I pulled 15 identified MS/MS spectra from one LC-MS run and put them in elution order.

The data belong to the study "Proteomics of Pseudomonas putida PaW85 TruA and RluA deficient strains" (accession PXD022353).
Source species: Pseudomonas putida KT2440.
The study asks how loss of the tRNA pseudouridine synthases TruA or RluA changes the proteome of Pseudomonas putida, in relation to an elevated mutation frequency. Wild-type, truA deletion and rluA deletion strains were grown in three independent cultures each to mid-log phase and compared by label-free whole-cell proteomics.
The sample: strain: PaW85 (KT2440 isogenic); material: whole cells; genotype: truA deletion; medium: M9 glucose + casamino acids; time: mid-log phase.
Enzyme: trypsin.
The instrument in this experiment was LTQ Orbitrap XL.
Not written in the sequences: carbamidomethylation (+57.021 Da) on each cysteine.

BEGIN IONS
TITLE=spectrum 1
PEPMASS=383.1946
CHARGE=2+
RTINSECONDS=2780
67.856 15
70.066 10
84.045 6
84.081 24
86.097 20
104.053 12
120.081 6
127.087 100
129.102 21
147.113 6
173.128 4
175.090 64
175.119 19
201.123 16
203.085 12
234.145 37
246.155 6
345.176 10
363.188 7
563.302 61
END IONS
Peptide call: AMSLESK [very strong]
Calculated monoisotopic mass: 764.3738 Da; Matched intensity: 66%; Cleavages seen: 4 of 6
Peaks accounted for:
  175.090 a2
  563.302 y5
  234.145 y2
  84.081 immonium K-NH3
  129.102 y1-H2O
  86.097 immonium L/I
  201.123 int SL
  104.053 immonium M
  203.085 b2
  345.176 y3-H2O
  363.188 y3
  84.045 immonium E-H2O
  147.113 y1
  173.128 int SL-CO

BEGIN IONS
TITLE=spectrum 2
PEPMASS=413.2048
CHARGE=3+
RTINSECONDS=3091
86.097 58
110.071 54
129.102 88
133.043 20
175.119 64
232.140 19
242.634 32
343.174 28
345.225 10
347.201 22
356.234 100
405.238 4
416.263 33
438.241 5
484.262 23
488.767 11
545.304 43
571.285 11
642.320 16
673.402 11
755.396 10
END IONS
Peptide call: CTTAMKEAIGR [very strong]
Calculated monoisotopic mass: 1236.5955 Da; Matched intensity: 41%; Cleavages seen: 8 of 10
Peaks accounted for:
  175.119 y1
  86.097 immonium L/I
  545.304 y5
  416.263 y4
  133.043 a1
  232.140 y2
  673.402 y6
  488.767 y9++
  345.225 y3
  438.241 y8++

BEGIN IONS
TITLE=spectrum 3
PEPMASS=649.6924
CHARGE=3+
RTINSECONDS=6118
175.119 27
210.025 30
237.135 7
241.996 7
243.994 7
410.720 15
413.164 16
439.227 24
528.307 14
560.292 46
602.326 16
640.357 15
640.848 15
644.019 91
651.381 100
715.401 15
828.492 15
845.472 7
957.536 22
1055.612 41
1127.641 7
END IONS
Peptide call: RRNNAAHGIEIIGEQLR [strong]
Calculated monoisotopic mass: 1946.0558 Da; Matched intensity: 52%; Cleavages seen: 7 of 16
Peaks accounted for:
  644.019 p-NH3+++
  560.292 b10++
  175.119 y1
  439.227 b8++
  957.536 y8
  602.326 y5
  410.720 b7++
  828.492 y7
  715.401 y6
  1127.641 y10

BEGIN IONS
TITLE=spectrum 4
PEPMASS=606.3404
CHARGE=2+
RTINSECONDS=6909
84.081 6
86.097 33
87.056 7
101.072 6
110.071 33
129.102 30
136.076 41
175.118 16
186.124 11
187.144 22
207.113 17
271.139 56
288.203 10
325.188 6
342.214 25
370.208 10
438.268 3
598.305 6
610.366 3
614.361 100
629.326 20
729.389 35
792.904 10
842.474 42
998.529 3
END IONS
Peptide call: VGNVLDPALASR [strong]
Calculated monoisotopic mass: 1210.6670 Da; Matched intensity: 64%; Cleavages seen: 5 of 11
Peaks accounted for:
  614.361 y6
  271.139 b3
  842.474 y8
  729.389 y7
  86.097 immonium L/I
  129.102 a2
  342.214 a4
  175.118 y1
  370.208 b4
  87.056 immonium N

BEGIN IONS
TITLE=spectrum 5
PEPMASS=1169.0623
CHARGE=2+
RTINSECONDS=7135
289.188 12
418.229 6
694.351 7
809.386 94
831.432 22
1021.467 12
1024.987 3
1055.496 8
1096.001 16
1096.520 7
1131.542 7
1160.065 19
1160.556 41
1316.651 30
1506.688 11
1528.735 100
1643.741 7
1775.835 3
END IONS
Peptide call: KVATYMDPDGKGQDWNLEAAK [strong]
Calculated monoisotopic mass: 2336.1107 Da; Matched intensity: 99%; Cleavages seen: 9 of 20
Peaks accounted for:
  1528.735 y14
  809.386 b7
  1160.556 p-NH3++
  1316.651 y12
  831.432 y7
  1160.065 p-H2O++
  1096.001 b20++
  1021.467 b9
  289.188 y3
  1506.688 b14
  1055.496 y19++
  1131.542 y10
  1096.520 y20-NH3++
  694.351 b6
  1643.741 y15
  418.229 y4
  1024.987 b18++

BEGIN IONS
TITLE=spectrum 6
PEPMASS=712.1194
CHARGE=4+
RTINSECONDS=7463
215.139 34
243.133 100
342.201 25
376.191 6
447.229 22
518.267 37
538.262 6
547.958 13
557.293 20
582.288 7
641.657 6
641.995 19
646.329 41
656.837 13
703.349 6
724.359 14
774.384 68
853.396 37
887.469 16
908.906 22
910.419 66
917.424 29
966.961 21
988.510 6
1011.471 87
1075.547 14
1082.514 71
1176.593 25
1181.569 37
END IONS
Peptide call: REDRPTSSKPSAPFITSTLQQAASNR [strong]
Calculated monoisotopic mass: 2844.4478 Da; Matched intensity: 31%; Cleavages seen: 10 of 25
Peaks accounted for:
  774.384 y7
  646.329 y6
  518.267 y5
  1176.593 y11
  447.229 y4
  557.293 b15+++
  887.469 y8
  1075.547 y10
  656.837 b12++
  988.510 y9
  376.191 y3

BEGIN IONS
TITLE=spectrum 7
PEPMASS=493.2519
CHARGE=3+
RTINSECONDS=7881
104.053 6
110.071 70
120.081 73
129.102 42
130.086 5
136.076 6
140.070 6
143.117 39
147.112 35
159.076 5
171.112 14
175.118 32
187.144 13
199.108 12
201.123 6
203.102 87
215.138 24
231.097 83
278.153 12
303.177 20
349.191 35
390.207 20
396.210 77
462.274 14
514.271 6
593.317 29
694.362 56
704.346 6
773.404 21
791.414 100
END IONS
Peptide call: TELSANAPTMIAMK [very strong]
Calculated monoisotopic mass: 1476.7316 Da; Matched intensity: 68%; Cleavages seen: 8 of 13
Peaks accounted for:
  791.414 y7
  203.102 a2
  231.097 b2
  396.210 y7++
  694.362 y6
  129.102 y1-H2O
  349.191 y3
  147.112 y1
  593.317 y5
  773.404 y7-H2O
  171.112 int PT-CO
  462.274 y4
  278.153 y2
  199.108 int PT
  201.123 int LS
  104.053 immonium M
  514.271 int PTMIA
  130.086 y1-NH3
  159.076 int SA

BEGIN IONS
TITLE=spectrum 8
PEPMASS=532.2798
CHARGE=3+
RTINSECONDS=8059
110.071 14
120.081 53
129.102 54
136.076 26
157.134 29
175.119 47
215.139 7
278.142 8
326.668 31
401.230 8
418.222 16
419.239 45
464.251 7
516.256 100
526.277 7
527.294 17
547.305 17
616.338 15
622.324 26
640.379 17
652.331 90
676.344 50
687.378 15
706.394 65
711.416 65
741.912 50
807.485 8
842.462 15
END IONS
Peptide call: ARADLLAMTPHGWR [very strong]
Calculated monoisotopic mass: 1593.8198 Da; Matched intensity: 36%; Cleavages seen: 8 of 13
Peaks accounted for:
  652.331 y5
  711.416 b7
  175.119 y1
  326.668 y5++
  527.294 b5
  640.379 b6
  418.222 y3
  842.462 b8
  110.071 immonium H
  278.142 y4++
  526.277 p-H2O+++

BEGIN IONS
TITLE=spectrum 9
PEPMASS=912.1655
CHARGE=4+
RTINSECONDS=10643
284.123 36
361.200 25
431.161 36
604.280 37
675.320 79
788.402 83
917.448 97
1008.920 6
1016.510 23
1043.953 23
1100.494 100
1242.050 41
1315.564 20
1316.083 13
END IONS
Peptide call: AIYWNDDDKGTTYREEEIPADM[Oxidation]VELANEWR [strong]
Calculated monoisotopic mass: 3644.6366 Da; Matched intensity: 97%; Cleavages seen: 9 of 29
Peaks accounted for:
  1100.494 b18++
  917.448 y7
  788.402 y6
  675.320 y5
  1242.050 b21++
  604.280 y4
  284.123 int PAD
  431.161 int PADM[Oxidation]
  361.200 y2
  1016.510 y8
  1043.953 b17++
  1315.564 b22++

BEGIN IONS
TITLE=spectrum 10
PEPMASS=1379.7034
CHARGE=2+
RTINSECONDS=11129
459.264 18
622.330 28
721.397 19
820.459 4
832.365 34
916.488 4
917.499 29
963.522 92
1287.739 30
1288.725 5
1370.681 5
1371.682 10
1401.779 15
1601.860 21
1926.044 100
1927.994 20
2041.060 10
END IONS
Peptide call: MLMNNLDPQVAENPKELVVYGGIGR at M+1 [strong]
Calculated monoisotopic mass: 2756.3990 Da; Matched intensity: 85%; Cleavages seen: 9 of 24
Peaks accounted for:
  1926.044 y18
  963.522 y18++
  832.365 b7
  1287.739 y12
  622.330 y6
  1601.860 y15
  721.397 y7
  459.264 y5
  1401.779 y13
  2041.060 y19
  1370.681 p-NH3++
  820.459 y8

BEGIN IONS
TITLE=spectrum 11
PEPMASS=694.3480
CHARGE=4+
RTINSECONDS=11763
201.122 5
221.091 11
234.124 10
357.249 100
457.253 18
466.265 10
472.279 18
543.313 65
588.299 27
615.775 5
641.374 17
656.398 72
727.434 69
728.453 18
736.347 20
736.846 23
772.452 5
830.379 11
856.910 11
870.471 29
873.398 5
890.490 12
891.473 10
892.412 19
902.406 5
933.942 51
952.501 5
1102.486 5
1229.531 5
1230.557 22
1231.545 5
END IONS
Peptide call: SGKDTVASMLMEHPEVATYALADPLK [strong]
Calculated monoisotopic mass: 2773.3667 Da; Matched intensity: 65%; Cleavages seen: 9 of 25
Peaks accounted for:
  357.249 y3
  656.398 y6
  727.434 y7
  543.313 y5
  933.942 b18-H2O++
  588.299 b6
  892.412 b17++
  472.279 y4
  890.490 y8
  856.910 b16++
  201.122 int TV

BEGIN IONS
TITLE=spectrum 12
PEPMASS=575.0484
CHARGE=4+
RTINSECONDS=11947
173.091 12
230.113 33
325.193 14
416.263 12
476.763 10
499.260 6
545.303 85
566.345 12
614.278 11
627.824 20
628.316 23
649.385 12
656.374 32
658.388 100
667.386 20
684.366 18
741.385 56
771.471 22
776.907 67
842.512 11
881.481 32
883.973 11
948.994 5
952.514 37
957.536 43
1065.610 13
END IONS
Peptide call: TQTAETLANIDRLLEEAGSHK [strong]
Calculated monoisotopic mass: 2296.1659 Da; Matched intensity: 31%; Cleavages seen: 7 of 20
Peaks accounted for:
  776.907 y14++
  741.385 y13++
  230.113 b2
  627.824 y11++
  684.366 y12++
  614.278 b6-H2O
  883.973 y16++
  499.260 y5

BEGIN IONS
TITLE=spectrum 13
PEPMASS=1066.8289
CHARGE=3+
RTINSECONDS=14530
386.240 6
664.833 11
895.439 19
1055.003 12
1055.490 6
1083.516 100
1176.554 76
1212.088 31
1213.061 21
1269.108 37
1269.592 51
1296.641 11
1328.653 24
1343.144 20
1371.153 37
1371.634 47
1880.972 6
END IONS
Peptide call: GVDWGFNAWGGFDGGLYAPWNRDEELAAK [strong]
Calculated monoisotopic mass: 3197.4631 Da; Matched intensity: 68%; Cleavages seen: 8 of 28
Peaks accounted for:
  1083.516 y20++
  1176.554 y21++
  1371.153 y25++
  1269.108 y23++
  1212.088 y22++
  1328.653 y11
  895.439 y16++
  1055.003 y19++
  664.833 y11++

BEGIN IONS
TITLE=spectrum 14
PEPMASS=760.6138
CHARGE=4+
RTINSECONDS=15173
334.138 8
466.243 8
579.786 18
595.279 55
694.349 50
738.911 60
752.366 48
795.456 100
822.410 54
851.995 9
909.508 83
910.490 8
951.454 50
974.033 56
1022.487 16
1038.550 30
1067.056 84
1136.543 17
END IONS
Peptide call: QVTDTGAIDKMLDEMLAANAEQVEQYR [strong]
Calculated monoisotopic mass: 3038.4325 Da; Matched intensity: 33%; Cleavages seen: 7 of 26
Peaks accounted for:
  595.279 y4
  822.410 y6
  951.454 y7
  694.349 y5
  1136.543 y9
  1022.487 y8
  466.243 y3

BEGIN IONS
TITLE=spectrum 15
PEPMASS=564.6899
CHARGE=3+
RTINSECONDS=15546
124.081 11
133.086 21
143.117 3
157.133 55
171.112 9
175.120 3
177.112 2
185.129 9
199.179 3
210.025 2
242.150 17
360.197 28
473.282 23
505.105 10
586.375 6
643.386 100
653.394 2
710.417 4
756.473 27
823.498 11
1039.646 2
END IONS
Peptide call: AIGIAAGVGLLIGLLANR [very strong]
Calculated monoisotopic mass: 1691.0458 Da; Matched intensity: 86%; Cleavages seen: 11 of 17
Peaks accounted for:
  643.386 y6
  157.133 a2
  360.197 y3
  756.473 y7
  473.282 y4
  242.150 b3
  823.498 b10
  185.129 b2
  171.112 int IG
  586.375 y5
  710.417 b9
  143.117 int IG-CO
  175.120 y1
  653.394 b8
  1039.646 y10